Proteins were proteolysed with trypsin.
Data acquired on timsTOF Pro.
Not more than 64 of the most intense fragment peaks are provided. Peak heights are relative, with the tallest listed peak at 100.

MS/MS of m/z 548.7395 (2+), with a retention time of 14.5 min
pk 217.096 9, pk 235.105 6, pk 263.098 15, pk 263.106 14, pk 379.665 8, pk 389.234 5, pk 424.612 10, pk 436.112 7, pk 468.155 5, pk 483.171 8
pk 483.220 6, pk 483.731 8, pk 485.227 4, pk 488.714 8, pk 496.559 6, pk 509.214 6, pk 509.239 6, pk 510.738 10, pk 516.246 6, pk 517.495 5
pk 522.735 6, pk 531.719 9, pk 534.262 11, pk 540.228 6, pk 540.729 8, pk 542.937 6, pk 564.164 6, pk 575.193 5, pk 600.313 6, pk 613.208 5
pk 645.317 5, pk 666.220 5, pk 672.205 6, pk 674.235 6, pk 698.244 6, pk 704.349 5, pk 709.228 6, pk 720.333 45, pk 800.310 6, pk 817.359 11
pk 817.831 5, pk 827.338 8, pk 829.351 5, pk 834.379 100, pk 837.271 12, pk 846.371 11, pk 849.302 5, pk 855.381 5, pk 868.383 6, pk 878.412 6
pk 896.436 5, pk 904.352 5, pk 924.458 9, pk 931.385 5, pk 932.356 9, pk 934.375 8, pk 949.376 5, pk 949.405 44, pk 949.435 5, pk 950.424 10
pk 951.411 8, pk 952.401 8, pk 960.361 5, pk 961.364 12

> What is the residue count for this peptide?
It contains 9 residues.

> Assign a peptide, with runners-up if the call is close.
FDNGNC(cam)EIK (98%)

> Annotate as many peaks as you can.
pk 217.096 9 ?, pk 235.105 6 a2, pk 263.098 15 ?, pk 263.106 14 b2, pk 379.665 8 ?, pk 389.234 5 y3, pk 424.612 10 ?, pk 436.112 7 ?, pk 468.155 5 ?, pk 483.171 8 ?
pk 483.220 6 ?, pk 483.731 8 ?, pk 485.227 4 ?, pk 488.714 8 ?, pk 496.559 6 ?, pk 509.214 6 ?, pk 509.239 6 ?, pk 510.738 10 ?, pk 516.246 6 ?, pk 517.495 5 ?
pk 522.735 6 ?, pk 531.719 9 ?, pk 534.262 11 ?, pk 540.228 6 p-NH3^2+, pk 540.729 8 p-NH3^2+ isotope, pk 542.937 6 ?, pk 564.164 6 ?, pk 575.193 5 ?, pk 600.313 6 ?, pk 613.208 5 ?
pk 645.317 5 ?, pk 666.220 5 ?, pk 672.205 6 ?, pk 674.235 6 ?, pk 698.244 6 ?, pk 704.349 5 ?, pk 709.228 6 ?, pk 720.333 45 y6, pk 800.310 6 ?, pk 817.359 11 y7-NH3
pk 817.831 5 ?, pk 827.338 8 ?, pk 829.351 5 ?, pk 834.379 100 y7, pk 837.271 12 b7, pk 846.371 11 ?, pk 849.302 5 ?, pk 855.381 5 ?, pk 868.383 6 ?, pk 878.412 6 ?
pk 896.436 5 ?, pk 904.352 5 ?, pk 924.458 9 ?, pk 931.385 5 y8-H2O, pk 932.356 9 b8-H2O, pk 934.375 8 ?, pk 949.376 5 ?, pk 949.405 44 y8, pk 949.435 5 ?, pk 950.424 10 ?
pk 951.411 8 ?, pk 952.401 8 ?, pk 960.361 5 ?, pk 961.364 12 ?

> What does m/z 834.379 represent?
m/z 834.379 represents y7, namely the last 7 residues (NGNCEIK), charge 1+.

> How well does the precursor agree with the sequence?
The calculated value is m/z 548.7400, and the resulting error is -1.0 ppm.

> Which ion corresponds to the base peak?
For m/z 834.379, the assignment is y7: the last 7 residues (NGNCEIK), charge 1+.

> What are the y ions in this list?
y3, y6, y7 and y8.